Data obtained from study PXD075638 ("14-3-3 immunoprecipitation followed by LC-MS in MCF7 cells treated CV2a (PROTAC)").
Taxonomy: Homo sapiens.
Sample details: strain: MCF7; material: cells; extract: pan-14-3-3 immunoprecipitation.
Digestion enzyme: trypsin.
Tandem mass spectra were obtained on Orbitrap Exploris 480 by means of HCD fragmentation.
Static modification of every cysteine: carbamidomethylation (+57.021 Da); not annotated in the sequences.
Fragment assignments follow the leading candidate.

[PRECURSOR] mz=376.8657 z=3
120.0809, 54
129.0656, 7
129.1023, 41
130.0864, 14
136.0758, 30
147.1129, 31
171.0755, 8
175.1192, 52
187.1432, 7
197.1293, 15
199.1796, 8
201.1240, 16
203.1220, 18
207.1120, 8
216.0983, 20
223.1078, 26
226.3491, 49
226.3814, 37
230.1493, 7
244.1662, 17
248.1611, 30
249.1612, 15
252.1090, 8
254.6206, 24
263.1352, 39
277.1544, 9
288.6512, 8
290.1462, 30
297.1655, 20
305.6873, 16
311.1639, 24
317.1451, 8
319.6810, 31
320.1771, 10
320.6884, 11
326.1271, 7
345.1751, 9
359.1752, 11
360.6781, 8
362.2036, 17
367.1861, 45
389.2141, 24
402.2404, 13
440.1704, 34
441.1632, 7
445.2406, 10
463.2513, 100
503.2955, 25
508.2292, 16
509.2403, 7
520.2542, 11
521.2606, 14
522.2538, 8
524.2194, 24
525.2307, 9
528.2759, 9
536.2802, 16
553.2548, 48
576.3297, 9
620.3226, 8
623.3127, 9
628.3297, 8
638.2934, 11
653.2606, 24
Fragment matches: {"147.1129": "y(1)+", "248.1611": "y(2)+", "362.2036": "y(3)+", "463.2513": "y(4)+", "576.3297": "y(5)+", "402.2404": "y(7)++", "536.2802": "y(9)++", "326.1271": "b(3)+", "440.1704": "b(4)+", "553.2548": "b(5)+", "129.1023": "y(1)-H2O+", "130.0864": "y(1)-NH3+", "230.1493": "y(2)-H2O+", "345.1751": "y(3)-NH3+", "445.2406": "y(4)-H2O+", "317.1451": "int(TNT)"}
Top candidate: GMHNLITNTK (99%)
PTMs: none | Calculated monoisotopic mass: 1127.5757 Da | Bonds covered: 8 of 9 | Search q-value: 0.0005 | Source protein: Tropomodulin-3 (TMOD3, Q9NYL9) | Observed mass: 1127.575 Da | Order taken from the database: M2-H3